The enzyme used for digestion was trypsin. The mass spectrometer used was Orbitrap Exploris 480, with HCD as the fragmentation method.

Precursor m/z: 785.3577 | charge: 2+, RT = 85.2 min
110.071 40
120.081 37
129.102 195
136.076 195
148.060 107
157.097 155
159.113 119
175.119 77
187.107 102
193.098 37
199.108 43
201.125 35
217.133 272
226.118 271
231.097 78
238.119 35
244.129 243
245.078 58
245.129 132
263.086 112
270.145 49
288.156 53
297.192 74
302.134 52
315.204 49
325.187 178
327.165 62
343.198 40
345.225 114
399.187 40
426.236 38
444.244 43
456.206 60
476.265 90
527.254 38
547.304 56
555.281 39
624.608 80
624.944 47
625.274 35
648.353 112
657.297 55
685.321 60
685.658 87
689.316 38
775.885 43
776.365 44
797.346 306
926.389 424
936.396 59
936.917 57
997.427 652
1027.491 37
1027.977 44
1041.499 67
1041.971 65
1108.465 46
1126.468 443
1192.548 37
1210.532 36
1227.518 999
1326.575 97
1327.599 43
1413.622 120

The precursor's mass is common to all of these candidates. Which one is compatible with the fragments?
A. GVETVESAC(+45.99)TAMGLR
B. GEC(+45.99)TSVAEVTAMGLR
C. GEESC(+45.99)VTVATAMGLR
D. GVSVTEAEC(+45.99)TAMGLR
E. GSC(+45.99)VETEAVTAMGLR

Choice D (GVSVTEAEC(+45.99)TAMGLR). Count of matched b and y ions: 8 for A, 5 for B, 5 for C, 16 for D and 5 for E.

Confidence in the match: very high, 99%
Peak assignments:
m/z 175.119: y1
m/z 345.225: y3
m/z 476.265: y4
m/z 547.304: y5
m/z 648.353: y6
m/z 797.346: y7
m/z 926.389: y8
m/z 997.427: y9
m/z 1126.468: y10
m/z 1227.518: y11
m/z 1326.575: y12
m/z 1413.622: y13
m/z 157.097: b2
m/z 244.129: b3
m/z 343.198: b4
m/z 444.244: b5
m/z 1108.465: y10-H2O
m/z 226.118: b3-H2O
m/z 325.187: b4-H2O
m/z 426.236: b5-H2O
m/z 555.281: b6-H2O
m/z 129.102: a2
m/z 315.204: a4
m/z 159.113: internal VS-CO
m/z 187.107: internal VS
m/z 201.125: internal VT
m/z 231.097: internal TE
m/z 270.145: internal SVT-H2O
m/z 288.156: internal SVT
m/z 302.134: internal TEA